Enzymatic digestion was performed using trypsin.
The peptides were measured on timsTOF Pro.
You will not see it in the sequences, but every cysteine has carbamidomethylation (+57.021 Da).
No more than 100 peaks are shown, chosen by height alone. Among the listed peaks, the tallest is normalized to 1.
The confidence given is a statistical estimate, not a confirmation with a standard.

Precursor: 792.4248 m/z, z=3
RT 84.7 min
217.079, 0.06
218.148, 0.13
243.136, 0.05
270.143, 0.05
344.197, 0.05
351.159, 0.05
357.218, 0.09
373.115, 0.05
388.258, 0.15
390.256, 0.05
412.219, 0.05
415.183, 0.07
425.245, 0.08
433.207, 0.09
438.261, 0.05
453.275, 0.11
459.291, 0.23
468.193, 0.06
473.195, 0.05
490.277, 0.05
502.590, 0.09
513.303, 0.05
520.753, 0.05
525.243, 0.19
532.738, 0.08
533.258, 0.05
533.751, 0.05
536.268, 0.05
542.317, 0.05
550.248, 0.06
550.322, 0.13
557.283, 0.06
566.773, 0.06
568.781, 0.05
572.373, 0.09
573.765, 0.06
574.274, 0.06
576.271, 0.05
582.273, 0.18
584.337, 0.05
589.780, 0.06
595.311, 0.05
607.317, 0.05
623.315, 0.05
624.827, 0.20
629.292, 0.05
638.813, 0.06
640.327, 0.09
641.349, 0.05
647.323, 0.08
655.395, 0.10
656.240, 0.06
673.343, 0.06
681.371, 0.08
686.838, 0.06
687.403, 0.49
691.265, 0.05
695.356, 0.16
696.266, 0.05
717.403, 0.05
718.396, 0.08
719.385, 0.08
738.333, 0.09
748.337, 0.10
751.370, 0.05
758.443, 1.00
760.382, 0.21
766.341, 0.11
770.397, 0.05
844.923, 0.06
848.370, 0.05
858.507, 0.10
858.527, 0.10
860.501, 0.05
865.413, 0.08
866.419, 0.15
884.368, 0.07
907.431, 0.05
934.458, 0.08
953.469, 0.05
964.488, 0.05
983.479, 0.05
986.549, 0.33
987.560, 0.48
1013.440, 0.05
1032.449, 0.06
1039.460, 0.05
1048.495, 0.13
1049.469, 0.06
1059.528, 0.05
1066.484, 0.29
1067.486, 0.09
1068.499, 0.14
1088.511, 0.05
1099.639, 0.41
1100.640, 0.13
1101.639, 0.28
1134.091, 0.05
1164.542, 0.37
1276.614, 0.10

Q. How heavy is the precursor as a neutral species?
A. Evaluating 3 × (m/z − 1.00728) gives 2374.253 Da.

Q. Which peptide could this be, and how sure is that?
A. VLYCETVSNPLLEVADIAGLAK - confident, 99%

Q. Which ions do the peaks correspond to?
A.
758.443: y8
687.403: y7
1099.639: y11
986.549: y10
1066.484: b9
459.291: y5
388.258: y4
550.322: y11^2
1048.495: b9-18
1100.640: y11 isotope
218.148: y2
766.341: b6
748.337: b6-18
1276.614: b11
655.395: y13^2
572.373: y6
1067.486: b9 isotope
865.413: b7
415.183: int EVAD
1049.469: b9-17
412.219: int SNPL

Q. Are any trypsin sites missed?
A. None present.

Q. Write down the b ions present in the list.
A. b6, b7, b9 and b11.

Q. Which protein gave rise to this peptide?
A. Methionine-gamma-lyase (SAMN05444388_106131, A0A1M5Q035), residues 148 to 169; number of other genes with the same peptide: 1.